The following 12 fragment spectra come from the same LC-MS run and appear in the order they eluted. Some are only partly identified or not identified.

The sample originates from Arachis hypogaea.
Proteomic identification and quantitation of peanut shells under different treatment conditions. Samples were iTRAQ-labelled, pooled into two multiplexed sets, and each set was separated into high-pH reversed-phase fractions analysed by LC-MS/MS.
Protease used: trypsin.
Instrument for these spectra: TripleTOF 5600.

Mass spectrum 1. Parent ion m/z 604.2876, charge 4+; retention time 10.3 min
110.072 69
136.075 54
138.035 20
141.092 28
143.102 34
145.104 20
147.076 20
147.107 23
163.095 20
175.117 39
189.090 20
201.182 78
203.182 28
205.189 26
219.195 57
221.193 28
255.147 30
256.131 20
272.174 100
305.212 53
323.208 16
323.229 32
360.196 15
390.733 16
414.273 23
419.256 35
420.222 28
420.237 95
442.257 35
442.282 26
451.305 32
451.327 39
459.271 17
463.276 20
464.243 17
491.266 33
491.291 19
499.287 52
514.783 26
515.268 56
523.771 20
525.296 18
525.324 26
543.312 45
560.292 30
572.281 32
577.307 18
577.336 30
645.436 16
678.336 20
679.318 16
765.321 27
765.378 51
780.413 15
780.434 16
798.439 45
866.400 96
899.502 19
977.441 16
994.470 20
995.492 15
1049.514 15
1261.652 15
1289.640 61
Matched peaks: y2 at 272.174, y7 at 866.400, imm. H at 110.072, b9 at 1289.640, imm. Y at 136.075, whole tag at 305.212, b5 at 798.439, b2 at 543.312, y1 at 175.117, b8-NH3 2+ at 572.281, y2-NH3 at 255.147, b7-H2O 2+ at 514.783, a1 at 414.273, y8 at 994.470, internal TPG at 256.131, b5-H2O at 780.434, y8-NH3 at 977.441, a9 at 1261.652
Proposed peptide: [+304.2054]-HTPGTFTNEMQTSYNEPR
Assignment confidence: highly likely
Close rivals: none close
Modified residues: an iTRAQ 8-plex tag on the N-terminus | Bonds covered: 7 of 17 | Protein match: Small ribosomal subunit protein uS2 (Ahy_A02g009225, A0A445EGE9) | Taxon: Arachis hypogaea | Neutral mass: 2413.121 Da | Residues the ladder does not order: H1-T2, P3-T5, F6-E9, T12-E16

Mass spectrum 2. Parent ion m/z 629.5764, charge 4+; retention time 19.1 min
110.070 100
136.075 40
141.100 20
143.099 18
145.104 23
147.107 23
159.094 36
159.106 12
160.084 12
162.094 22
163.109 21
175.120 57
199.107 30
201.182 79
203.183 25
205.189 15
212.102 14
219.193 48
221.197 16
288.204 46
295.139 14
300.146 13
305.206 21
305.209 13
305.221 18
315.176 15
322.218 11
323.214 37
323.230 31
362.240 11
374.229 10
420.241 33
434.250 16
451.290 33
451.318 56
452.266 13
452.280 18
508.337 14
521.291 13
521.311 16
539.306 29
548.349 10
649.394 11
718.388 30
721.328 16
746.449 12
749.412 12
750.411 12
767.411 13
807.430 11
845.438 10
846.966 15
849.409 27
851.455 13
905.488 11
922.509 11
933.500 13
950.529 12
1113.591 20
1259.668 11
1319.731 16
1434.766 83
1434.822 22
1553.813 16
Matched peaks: imm. H at 110.070, y1 at 451.318, imm. W at 159.094, b1 at 420.241, b4 at 849.409, y4 at 746.449
Proposed peptide: [+304.2054]-DWQDVADTVNALHGHTK[+304.2054]
Assignment confidence: about even
Close rivals: none close
Neutral mass: 2514.276 Da

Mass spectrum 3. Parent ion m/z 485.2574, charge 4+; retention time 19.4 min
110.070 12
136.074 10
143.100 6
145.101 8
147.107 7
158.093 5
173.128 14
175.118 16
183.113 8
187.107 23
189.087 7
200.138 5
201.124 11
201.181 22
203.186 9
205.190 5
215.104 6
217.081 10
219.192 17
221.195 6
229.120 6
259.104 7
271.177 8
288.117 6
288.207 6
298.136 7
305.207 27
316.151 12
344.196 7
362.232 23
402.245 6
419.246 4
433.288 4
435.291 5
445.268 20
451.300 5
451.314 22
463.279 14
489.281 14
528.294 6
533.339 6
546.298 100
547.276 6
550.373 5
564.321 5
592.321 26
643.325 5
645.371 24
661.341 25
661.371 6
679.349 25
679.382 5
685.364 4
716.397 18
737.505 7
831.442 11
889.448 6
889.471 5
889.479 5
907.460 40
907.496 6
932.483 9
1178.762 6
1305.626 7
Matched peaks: y5 at 546.298, b6 at 907.460, b3 at 592.321, b4-H2O at 661.341, b4 at 679.349, y6 at 645.371, internal DV-CO at 187.107, b1 at 362.232, b2-H2O at 445.268, y7 at 716.397, y1 at 175.118, y4 at 489.281, b2 at 463.279, internal SI-CO at 173.128, internal SID at 316.151, internal SI at 201.124, y8 at 831.442, internal ES at 217.081, y9 at 932.483, internal SI-H2O at 183.113, y2-NH3 at 271.177, internal ES-CO at 189.087, internal GSN at 259.104, y3 at 402.245, internal ID at 229.120, internal DV at 215.104, internal TDA at 288.117, y5-H2O at 528.294, b6-H2O at 889.448, y2 at 288.207, y1-NH3 at 158.093, a3 at 564.321, a2 at 435.291
Proposed peptide: [+304.2054]-GTESIDVTDAVGSNIR
Assignment confidence: almost certain
Close rivals: none close
Modified residues: an iTRAQ 8-plex tag on the N-terminus | Bonds covered: 14 of 15 | Neutral mass: 1937.000 Da | Residues the ladder does not order: I5-D6

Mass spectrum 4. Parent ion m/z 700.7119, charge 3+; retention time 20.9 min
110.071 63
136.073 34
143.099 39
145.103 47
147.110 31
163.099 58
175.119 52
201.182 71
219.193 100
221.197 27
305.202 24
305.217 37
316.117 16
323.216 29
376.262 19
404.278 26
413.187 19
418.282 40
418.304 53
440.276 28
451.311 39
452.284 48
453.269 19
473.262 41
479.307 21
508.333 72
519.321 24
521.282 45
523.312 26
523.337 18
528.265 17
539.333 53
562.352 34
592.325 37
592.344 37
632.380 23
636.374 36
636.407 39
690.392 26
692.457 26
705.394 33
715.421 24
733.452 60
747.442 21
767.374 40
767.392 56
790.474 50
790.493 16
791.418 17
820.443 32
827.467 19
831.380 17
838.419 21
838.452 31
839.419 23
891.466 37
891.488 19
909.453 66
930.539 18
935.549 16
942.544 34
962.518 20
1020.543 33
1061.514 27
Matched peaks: b6 at 909.453, b4 at 767.392, y5 at 539.333, y1 at 175.119, b1 at 452.284, b6-H2O at 891.466, y6 at 636.374, b2 at 523.312, b5 isotope at 839.419, b5 at 838.419
Proposed peptide: [+304.2054]-FAEDAALSSNGPPPPAVR
Assignment confidence: highly likely
Close rivals: none close
Modified residues: an iTRAQ 8-plex tag on the N-terminus | Bonds covered: 8 of 17 | Neutral mass: 2099.114 Da | Residues the ladder does not order: E3-D4, L7-P12, P14-V17

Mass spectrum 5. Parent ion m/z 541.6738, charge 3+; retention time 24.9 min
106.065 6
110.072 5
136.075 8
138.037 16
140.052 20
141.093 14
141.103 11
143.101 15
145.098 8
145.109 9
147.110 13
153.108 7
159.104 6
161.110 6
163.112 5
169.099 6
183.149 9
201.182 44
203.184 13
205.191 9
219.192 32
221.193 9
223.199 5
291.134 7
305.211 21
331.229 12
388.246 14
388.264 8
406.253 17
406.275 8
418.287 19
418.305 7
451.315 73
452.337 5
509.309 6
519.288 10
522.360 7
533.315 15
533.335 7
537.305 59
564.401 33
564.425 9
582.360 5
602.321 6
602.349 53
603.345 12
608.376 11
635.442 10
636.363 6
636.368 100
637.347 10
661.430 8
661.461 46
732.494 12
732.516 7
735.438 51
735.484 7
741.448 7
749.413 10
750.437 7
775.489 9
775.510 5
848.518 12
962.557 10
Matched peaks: b3 at 636.368, y1 at 451.315, b2 at 537.305, b4 at 735.438, y3 at 661.461, y2 at 564.401, whole tag at 305.211, b1 at 406.253, y4 2+ at 388.246, b5 at 848.518, y3 2+ at 331.229, a3 at 608.376, b2-H2O at 519.288, b6 at 962.557, y4 at 775.489, a2 at 509.309
Proposed peptide: [+304.2054]-TMVVLNPLK[+304.2054]
Assignment confidence: almost certain
Close rivals: none close
Modified residues: an iTRAQ 8-plex tag on the N-terminus and an iTRAQ 8-plex tag on K9 | Bonds covered: 8 of 8 | Neutral mass: 1622.000 Da | Residues the ladder does not order: none

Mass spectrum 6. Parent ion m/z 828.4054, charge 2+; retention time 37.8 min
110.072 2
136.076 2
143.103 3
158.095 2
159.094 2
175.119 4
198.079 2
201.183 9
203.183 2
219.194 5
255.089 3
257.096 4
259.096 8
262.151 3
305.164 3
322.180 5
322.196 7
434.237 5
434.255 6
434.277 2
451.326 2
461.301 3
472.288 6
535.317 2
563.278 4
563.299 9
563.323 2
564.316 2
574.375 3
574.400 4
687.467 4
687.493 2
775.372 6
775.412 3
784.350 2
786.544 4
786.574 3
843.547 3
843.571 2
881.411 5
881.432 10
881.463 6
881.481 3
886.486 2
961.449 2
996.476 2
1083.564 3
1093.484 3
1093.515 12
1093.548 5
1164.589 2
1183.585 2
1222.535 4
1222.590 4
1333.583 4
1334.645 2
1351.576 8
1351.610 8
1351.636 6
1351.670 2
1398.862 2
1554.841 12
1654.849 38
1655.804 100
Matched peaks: prec at 1655.804, y8 at 1093.515, y6 at 881.432, b2 at 563.299, b1 at 434.255, b4 at 775.372, y1 at 175.119, y9 at 1222.535, y2-NH3 at 305.164, b8 at 1334.645, y4 at 564.316, b5 at 961.449, y7 at 996.476, y1-NH3 at 158.095, imm. W at 159.094
Proposed peptide: [+304.2054]-EEPDWMLEFR
Assignment confidence: almost certain
Close rivals: none close
Modified residues: an iTRAQ 8-plex tag on the N-terminus | Bonds covered: 8 of 9 | Neutral mass: 1654.796 Da | Residues the ladder does not order: L7-E8

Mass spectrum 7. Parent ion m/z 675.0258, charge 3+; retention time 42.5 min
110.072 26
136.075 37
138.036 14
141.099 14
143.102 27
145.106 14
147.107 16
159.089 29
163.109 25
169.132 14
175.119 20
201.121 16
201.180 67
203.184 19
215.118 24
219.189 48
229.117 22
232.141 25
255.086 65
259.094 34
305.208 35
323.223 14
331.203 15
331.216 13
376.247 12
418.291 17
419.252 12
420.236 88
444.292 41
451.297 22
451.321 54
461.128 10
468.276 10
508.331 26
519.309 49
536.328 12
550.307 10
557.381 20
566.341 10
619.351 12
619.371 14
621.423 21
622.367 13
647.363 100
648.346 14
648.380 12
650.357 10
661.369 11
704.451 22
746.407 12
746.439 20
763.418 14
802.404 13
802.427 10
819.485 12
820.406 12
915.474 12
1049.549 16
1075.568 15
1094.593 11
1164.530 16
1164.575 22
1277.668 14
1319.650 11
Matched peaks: b3 at 647.363, b1 at 420.236, b2 at 519.309, y4 at 444.292, y2 at 232.141, y2-NH3 at 215.118, y6 at 704.451, y10 at 1164.575, b4 at 746.439, y1 at 175.119, y5 at 557.381, y3 at 331.203, a3 at 619.371, y7 at 819.485, b9 at 1319.650, y14 2+ at 802.427
Proposed peptide: [+304.2054]-DVQVLDDDDFILVGR
Assignment confidence: almost certain
Close rivals: none close
Modified residues: an iTRAQ 8-plex tag on the N-terminus | Bonds covered: 12 of 14 | Neutral mass: 2022.056 Da | Residues the ladder does not order: none

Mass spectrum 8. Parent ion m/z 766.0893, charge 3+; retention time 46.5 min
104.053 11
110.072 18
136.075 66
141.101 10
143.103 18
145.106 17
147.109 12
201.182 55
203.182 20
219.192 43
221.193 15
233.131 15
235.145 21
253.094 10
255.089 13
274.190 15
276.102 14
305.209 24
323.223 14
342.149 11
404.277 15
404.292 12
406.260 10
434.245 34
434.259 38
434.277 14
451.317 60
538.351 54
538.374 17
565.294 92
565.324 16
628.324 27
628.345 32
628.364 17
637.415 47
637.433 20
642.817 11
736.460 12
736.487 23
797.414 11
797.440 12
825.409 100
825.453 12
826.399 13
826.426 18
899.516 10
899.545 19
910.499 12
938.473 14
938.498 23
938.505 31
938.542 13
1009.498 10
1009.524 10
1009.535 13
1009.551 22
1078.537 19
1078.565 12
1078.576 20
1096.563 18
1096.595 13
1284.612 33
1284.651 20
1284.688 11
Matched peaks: b4 at 825.409, b2 at 565.294, imm. Y at 136.075, y1 at 451.317, y2 at 538.351, y3 at 637.415, b1 at 434.259, b9 at 1284.612, b5 at 938.498, y4 at 736.487, y5 at 899.545, b7 at 1096.563, internal SMG at 276.102, b6 at 1009.535, b7-H2O at 1078.565, a5 at 910.499, imm. M at 104.053, a4 at 797.414, a1 at 406.260
Proposed peptide: [+304.2054]-EMPYIASMGIYVVSK[+304.2054]
Assignment confidence: almost certain
Close rivals: none close
Modified residues: an iTRAQ 8-plex tag on the N-terminus and an iTRAQ 8-plex tag on K15 | Bonds covered: 12 of 14 | Neutral mass: 2295.246 Da | Residues the ladder does not order: P3-Y4, M8-G9

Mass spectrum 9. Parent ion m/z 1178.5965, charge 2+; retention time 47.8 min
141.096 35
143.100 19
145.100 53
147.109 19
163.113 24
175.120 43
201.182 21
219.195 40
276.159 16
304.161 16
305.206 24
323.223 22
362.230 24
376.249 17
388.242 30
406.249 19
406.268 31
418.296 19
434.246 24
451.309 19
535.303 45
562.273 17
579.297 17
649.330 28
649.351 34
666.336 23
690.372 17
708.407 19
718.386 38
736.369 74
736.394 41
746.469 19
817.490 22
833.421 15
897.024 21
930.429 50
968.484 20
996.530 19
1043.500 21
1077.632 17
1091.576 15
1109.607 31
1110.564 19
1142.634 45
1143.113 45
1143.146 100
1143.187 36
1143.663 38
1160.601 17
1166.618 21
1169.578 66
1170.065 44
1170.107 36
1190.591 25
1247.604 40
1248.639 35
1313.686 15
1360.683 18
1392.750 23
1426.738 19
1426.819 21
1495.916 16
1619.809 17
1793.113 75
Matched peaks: b4 at 736.369, prec-H2O 2+ at 1169.578, y7 at 930.429, b2 at 535.303, prec-NH3 2+ at 1170.065, y1 at 175.120, y10 at 1247.604, b3 at 649.351, b1 at 406.268, y9 at 1190.591, b8 at 1166.618, y8 at 1043.500, b10 at 1426.738, y11 at 1360.683, y4-NH3 at 562.273, y4 at 579.297, y2 at 304.161, b7-H2O at 1091.576, b5 at 833.421, b9 at 1313.686
Proposed peptide: [+304.2054]-TENSPYLGFIYTSFQER
Assignment confidence: almost certain
Close rivals: none close
Modified residues: an iTRAQ 8-plex tag on the N-terminus | Bonds covered: 13 of 16 | Neutral mass: 2355.178 Da | Residues the ladder does not order: Y11-S13, F14-Q15

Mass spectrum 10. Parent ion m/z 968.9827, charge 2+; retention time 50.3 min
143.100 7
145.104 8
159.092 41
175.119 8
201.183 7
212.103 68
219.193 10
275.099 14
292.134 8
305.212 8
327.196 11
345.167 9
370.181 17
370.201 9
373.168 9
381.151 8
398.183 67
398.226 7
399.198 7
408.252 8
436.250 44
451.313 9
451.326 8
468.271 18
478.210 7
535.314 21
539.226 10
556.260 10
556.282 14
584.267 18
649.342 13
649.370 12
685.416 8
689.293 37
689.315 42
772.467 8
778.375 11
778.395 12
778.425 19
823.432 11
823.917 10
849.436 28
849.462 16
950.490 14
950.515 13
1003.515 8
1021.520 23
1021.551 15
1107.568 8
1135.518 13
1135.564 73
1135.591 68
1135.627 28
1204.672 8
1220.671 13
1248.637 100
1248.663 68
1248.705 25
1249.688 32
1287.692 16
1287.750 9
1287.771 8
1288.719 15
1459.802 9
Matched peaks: b8 at 1135.564, b9 at 1248.663, internal PNW at 398.183, b1 at 436.250, y5 at 689.315, imm. W at 159.092, b5 at 849.436, b7 at 1021.520, b2 at 535.314, b6 at 950.490, b3 at 649.370, b4 at 778.395, internal EATA at 373.168, a1 at 408.252, whole tag at 305.212, b7-H2O at 1003.515, a8 at 1107.568, y2 at 292.134, y3 at 478.210
Proposed peptide: [+304.2054]-MVNEATANIPNWWS
Assignment confidence: almost certain
Close rivals: none close
Modified residues: an iTRAQ 8-plex tag on the N-terminus | Bonds covered: 11 of 13 | Neutral mass: 1935.951 Da | Residues the ladder does not order: P10-N11, W13-S14

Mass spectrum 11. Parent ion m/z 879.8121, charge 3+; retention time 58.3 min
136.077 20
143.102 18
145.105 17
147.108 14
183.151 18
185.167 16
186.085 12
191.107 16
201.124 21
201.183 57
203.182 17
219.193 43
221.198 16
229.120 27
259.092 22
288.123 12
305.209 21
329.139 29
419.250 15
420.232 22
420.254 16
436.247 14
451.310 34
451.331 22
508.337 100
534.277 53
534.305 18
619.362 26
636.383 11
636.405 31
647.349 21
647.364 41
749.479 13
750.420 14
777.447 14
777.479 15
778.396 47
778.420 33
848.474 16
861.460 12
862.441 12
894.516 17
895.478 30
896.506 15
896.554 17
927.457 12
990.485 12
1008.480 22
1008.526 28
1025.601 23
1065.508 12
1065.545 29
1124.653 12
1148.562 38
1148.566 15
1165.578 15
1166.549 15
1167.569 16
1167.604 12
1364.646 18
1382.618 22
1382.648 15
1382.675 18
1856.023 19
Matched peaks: y2 at 508.337, b2 at 534.277, b4 at 778.396, b3 at 647.364, b8-H2O at 1148.562, y1 at 451.310, y11-NH3 2+ at 778.420, y3 at 636.405, a3 at 619.362, y6 at 1025.601, b6 at 1008.480, whole tag at 305.209, y5 at 896.554, b1 at 419.250, b10-H2O at 1382.648, b8 at 1166.549, y4 at 749.479, b5-H2O at 861.460, b5-NH3 at 862.441, y7 at 1124.653, b7 at 1065.508, b6-H2O at 990.485
Proposed peptide: [+304.2054]-NDLMTEGTFSLVEFLQGK[+304.2054]
Assignment confidence: almost certain
Close rivals: none close
Modified residues: an iTRAQ 8-plex tag on the N-terminus and an iTRAQ 8-plex tag on K18 | Bonds covered: 14 of 17 | Neutral mass: 2636.414 Da | Residues the ladder does not order: T5-E6, F9-L11

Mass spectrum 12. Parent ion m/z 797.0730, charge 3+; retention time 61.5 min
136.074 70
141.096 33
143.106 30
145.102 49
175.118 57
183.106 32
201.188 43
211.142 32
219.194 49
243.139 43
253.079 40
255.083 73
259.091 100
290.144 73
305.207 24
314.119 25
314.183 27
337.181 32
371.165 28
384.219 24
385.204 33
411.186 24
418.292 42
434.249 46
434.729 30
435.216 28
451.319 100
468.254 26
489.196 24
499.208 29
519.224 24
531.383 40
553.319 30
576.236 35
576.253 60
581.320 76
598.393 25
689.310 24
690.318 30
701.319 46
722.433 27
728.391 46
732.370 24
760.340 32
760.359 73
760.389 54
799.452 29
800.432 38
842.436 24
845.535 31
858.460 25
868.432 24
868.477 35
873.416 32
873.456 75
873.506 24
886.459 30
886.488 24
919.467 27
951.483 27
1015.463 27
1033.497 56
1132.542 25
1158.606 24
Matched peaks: b2 at 581.320, y8 at 873.456, y2 at 290.144, y7 at 760.359, y1 at 175.118, b6 at 1033.497, b1 at 434.249, b3 at 728.391, y5 at 576.236, a2 at 553.319, b5 at 886.459, a5 at 858.460, y6 at 689.310, y4 at 519.224
Proposed peptide: [+304.2054]-EFFASM[+15.9949]VVDAVIAIGNDDR
Assignment confidence: almost certain
Close rivals: none close
Modified residues: an iTRAQ 8-plex tag on the N-terminus and oxidation on M6 | Bonds covered: 12 of 18 | Neutral mass: 2388.197 Da | Residues the ladder does not order: A4-S5, V7-V11, N16-D17